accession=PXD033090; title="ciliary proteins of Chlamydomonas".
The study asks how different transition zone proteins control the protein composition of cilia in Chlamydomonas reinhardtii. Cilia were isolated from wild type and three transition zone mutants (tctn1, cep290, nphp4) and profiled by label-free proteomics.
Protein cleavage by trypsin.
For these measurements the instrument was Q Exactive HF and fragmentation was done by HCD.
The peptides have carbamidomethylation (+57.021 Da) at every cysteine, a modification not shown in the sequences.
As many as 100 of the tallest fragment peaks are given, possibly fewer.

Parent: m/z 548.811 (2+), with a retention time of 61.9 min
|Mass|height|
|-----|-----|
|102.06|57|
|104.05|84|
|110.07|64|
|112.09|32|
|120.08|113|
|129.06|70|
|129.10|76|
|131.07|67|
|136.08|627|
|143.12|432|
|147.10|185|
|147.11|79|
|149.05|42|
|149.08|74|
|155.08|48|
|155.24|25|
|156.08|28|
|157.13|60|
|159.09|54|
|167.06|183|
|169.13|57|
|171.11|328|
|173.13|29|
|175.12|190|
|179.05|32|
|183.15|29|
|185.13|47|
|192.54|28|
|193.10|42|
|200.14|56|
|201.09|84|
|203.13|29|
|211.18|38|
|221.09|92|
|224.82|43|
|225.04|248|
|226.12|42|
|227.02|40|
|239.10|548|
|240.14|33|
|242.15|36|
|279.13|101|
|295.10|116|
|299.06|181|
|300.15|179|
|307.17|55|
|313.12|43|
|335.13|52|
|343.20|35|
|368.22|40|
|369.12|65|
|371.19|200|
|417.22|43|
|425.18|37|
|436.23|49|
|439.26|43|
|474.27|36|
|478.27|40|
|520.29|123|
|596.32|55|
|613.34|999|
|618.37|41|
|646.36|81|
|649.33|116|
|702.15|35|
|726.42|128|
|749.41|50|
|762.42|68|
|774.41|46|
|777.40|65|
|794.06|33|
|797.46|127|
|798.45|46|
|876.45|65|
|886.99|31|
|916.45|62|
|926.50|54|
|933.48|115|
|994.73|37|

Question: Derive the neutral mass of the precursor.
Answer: 1095.607 Da. Working: subtract the proton mass 1.00728 from the m/z, then multiply by 2.

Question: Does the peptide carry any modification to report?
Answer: No modifications to list.

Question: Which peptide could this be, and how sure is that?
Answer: GLEALPVGGGAR (confident)

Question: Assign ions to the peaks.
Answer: 175.12 is y1, 417.22 is y5, 613.34 is y7, 307.17 is y7^2+, 726.42 is y8, 797.46 is y9, 926.50 is y10, 171.11 is b2, 300.15 is b3, 371.19 is b4, 596.32 is y7-NH3, 143.12 is a2, 343.20 is a4, 102.06 is imm. E, 112.09 is imm. R-NH3
Further peaks fit a co-eluting peptide: YGNLEMITR/2 at m/z 548.78, with 335.13 is b3, 520.29 is y4, 649.33 is y5, 762.42 is y6, 933.48 is y8